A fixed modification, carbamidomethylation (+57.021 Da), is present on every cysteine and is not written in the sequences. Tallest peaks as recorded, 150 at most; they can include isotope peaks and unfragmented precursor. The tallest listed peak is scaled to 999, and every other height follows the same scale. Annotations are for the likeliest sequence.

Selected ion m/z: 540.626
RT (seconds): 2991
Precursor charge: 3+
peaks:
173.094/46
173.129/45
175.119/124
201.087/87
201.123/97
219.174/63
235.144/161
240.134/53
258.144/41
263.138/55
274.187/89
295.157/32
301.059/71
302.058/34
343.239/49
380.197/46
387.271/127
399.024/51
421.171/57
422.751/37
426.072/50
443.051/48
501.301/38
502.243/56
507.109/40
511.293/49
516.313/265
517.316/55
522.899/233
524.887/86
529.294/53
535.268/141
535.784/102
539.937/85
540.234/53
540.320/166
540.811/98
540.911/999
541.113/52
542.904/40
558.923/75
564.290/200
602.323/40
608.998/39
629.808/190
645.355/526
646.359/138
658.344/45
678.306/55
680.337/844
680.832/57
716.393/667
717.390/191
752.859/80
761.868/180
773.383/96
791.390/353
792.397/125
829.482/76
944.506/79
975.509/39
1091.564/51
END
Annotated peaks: y1 +R (175.12) | y2 +V (274.19) | y3 +L (387.27) | y4 +E (516.31) | y5 +E (645.36) | y6 +A (716.39) | y7 +I (829.48) | y8 +D (944.51) | y9 +F (1091.56) | b2 +LS (201.12) | b3 +G (258.14) | b6 +LSA (529.29) | b8 +FD (791.39) | b10 +IA (975.51) | b3-H2O (240.13) | b6-H2O (511.29) | b8-H2O (773.38) | a2 (173.13) | a6 (501.30) | internal AE (201.09) | internal SAFD (421.17) | y4 isotope (517.32) | y5 isotope (646.36) | y6 isotope (717.39) | b8 isotope (792.40)
ID: LSGLSAFDIAEELVR
Reliability: 99%
Chemical formula: C72H118N18O24 | Protein: Methyl-CpG-binding domain protein 3 (Mbd3, Q9Z2D8) | Position in protein: 143-157 | Organism: Mus musculus | Precursor neutral mass: 1618.856 Da | Residues whose order the peaks leave open: L1-S2, L4-A6

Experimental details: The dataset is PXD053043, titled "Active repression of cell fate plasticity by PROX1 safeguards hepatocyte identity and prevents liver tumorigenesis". Organism of origin: Mus musculus. Digestion: trypsin. MS2 spectra: HCD, acquired on Orbitrap Exploris 480.